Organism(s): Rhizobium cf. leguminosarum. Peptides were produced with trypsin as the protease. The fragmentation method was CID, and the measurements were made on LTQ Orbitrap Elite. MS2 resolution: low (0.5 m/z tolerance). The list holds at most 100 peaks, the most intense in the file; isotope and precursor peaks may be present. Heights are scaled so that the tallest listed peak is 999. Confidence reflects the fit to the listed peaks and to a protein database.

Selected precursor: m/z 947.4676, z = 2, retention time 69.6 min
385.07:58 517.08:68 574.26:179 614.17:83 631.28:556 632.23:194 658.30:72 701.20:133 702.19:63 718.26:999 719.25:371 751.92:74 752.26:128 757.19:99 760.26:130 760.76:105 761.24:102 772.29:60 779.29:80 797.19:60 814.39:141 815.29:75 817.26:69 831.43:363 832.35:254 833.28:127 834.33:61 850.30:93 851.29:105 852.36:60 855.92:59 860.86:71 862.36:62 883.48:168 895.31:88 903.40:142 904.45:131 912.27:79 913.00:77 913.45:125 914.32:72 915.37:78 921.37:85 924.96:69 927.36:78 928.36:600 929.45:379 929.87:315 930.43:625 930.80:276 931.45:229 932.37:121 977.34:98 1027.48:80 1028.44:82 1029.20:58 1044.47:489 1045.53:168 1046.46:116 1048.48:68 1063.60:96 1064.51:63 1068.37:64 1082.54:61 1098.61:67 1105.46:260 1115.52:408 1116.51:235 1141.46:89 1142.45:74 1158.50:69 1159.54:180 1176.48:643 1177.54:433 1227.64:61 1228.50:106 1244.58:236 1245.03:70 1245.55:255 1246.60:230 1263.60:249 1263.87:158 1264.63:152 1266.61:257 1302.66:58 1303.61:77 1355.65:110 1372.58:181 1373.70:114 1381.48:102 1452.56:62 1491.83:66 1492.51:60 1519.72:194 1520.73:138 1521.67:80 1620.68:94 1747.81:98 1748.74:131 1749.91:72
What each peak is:
- y4, 517.08
- y5 +G, 574.26
- y6 +G, 631.28
- y7 +S, 718.26
- y8 +L, 831.43
- y10 +VN, 1044.47
- y11 +A, 1115.52
- y12 +E, 1244.58
- y13 +Q, 1372.58
- y14 +F, 1519.72
- y14++, 760.26
- b7, 779.29
- b8 +A, 850.30
- b10 +VN, 1063.60
- b11 +L, 1176.48
- b12 +S, 1263.60
- b15 +GGN, 1491.83
- b17 +QQ, 1747.81
- y7-NH3, 701.20
- y8-NH3, 814.39
- y9-H2O, 927.36
- y9-NH3, 928.36
- y10-NH3, 1027.48
- y11-NH3, 1098.61
- y12-NH3, 1227.64
- y13-NH3, 1355.65
- b11-H2O, 1158.50
- b11-NH3, 1159.54
- b12-H2O, 1245.55
- b13-H2O, 1302.66
- b13-NH3, 1303.61
- a9, 921.37
- y7-NH3 iso1, 702.19
- y7 iso1, 719.25
- y8-NH3 iso1, 815.29
- y9-NH3 iso1, 929.45
- y10 iso1, 1045.53
- b10 iso1, 1064.51
- y11 iso1, 1116.51
- b11 iso1, 1177.54
- b12-H2O iso1, 1246.60
- y13 iso1, 1373.70
- y14 iso1, 1520.73
- b17 iso1, 1748.74
Interpretation: SSSIFQEAVNLSGGNQQK
Confidence: confident
Alternatives: none
PTMs: none | Molecular formula: C79H128N24O30 | Theoretical neutral mass: 1892.9228 Da | Precursor error: -1.1 ppm | Backbone bonds with an ion: 12 of 17 | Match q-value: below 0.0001 | Neutral mass: 1892.921 Da | Stretches of unproven order: S1-I4, V9-N10